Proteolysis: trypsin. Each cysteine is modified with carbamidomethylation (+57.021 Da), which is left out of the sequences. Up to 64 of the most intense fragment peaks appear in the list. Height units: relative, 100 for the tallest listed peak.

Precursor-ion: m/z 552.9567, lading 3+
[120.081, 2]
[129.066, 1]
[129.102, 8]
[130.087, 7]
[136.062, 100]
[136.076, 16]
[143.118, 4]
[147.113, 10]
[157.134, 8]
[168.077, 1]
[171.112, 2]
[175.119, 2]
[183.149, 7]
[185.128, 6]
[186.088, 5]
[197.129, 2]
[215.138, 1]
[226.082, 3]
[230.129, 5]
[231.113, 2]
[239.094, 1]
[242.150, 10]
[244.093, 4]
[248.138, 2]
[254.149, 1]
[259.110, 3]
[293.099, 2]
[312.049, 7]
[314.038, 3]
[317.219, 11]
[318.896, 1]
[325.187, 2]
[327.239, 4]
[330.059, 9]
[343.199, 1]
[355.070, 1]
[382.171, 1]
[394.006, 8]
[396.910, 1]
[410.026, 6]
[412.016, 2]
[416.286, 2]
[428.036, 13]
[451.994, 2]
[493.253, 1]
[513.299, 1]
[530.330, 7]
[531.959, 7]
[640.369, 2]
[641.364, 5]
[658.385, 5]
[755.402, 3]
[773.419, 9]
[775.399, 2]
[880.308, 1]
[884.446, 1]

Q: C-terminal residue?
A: Lysine [K].

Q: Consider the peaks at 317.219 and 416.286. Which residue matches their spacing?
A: The separation is 99.067, consistent with valine (V) at residue mass 99.068.

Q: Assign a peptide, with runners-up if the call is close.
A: LAGLTGQNEDQNVGIK, 0.98

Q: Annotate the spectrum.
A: 147.113 is y1, 317.219 is y3, 416.286 is y4, 530.330 is y5, 658.385 is y6, 773.419 is y7, 185.128 is b2, 242.150 is b3, 513.299 is b6, 641.364 is b7, 755.402 is b8, 884.446 is b9, 129.102 is y1-H2O, 130.087 is y1-NH3, 157.134 is a2, 343.199 is int AGLT

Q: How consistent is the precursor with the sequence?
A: The mass error is +0.2 ppm, as the calculated m/z is 552.9566.

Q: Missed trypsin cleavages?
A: No.

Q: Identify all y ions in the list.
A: y1, y3, y4, y5, y6 and y7.

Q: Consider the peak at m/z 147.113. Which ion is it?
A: Peak m/z 147.113 -> y1: the last residue (K), charge 1+.